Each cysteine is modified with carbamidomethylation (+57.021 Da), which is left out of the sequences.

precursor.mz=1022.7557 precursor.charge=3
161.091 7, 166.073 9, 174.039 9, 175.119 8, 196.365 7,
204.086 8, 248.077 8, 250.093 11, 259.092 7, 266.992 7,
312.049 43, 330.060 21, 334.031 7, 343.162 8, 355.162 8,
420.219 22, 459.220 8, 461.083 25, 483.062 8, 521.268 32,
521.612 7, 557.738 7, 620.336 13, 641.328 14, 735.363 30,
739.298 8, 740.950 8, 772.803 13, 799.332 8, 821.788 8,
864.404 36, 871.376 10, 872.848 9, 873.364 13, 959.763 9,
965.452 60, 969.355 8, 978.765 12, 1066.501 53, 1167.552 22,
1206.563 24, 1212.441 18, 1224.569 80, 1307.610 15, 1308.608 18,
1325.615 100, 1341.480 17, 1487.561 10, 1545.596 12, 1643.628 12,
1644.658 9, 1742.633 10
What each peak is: y1 at 175.12, internal-EE at 259.09, y4 at 420.22, b4 at 459.22, y5 at 521.27, b10-H3PO4²⁺ at 557.74, y6 at 620.34, b6-H3PO4 at 641.33, y7 at 735.36, b6 at 739.30, b14-H3PO4²⁺ at 772.80, b14²⁺ at 821.79, y8 at 864.40, b8-H3PO4 at 871.38, y9 at 965.45, b8 at 969.36, y10 at 1066.50, y11 at 1167.55, y12-H2O at 1206.56, b10 at 1212.44, y12 at 1224.57, y13-H2O at 1307.61, y13-H2O M+1 at 1308.61, y13 at 1325.62, b11 at 1341.48
Plausible peptides: {"KSNES[+79.9663]LDDNEEEDGVTGTTTEDVTGTSR": "75%", "KS[+79.9663]NESLDDNEEEDGVTGTTTEDVTGTSR": "25%"}
Measured neutral mass: 3065.245 Da

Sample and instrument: The study covers Saccharomyces cerevisiae and Homo sapiens. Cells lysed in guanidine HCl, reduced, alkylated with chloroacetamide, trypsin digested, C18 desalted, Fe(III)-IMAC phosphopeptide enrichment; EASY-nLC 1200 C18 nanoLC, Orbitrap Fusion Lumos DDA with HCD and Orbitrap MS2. Sample conditions: extract: phosphopeptides (Fe(III)-IMAC enrichment). For these measurements the instrument was Orbitrap Fusion Lumos.